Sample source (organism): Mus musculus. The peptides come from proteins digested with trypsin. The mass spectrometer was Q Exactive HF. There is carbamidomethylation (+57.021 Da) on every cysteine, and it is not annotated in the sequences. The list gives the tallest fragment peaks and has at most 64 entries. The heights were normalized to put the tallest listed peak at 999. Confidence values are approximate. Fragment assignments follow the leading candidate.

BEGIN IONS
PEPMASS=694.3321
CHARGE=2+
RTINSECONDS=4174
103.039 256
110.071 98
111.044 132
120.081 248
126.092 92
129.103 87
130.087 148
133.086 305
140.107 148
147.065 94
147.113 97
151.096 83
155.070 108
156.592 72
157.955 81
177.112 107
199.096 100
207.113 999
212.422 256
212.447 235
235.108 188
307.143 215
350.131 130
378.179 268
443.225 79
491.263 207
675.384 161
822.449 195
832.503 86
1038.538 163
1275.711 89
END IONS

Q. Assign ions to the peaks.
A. 207.113 [a2], 378.179 [y3], 120.081 [Imm-F], 307.143 [y2], 491.263 [y4], 822.449 [y6], 235.108 [b2], 1038.538 [y8], 675.384 [y5], 130.087 [y1-NH3], 350.131 [b3], 147.113 [y1], 129.103 [y1-H2O]

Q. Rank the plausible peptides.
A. SFDSEFK(prop)LACK, probability 90%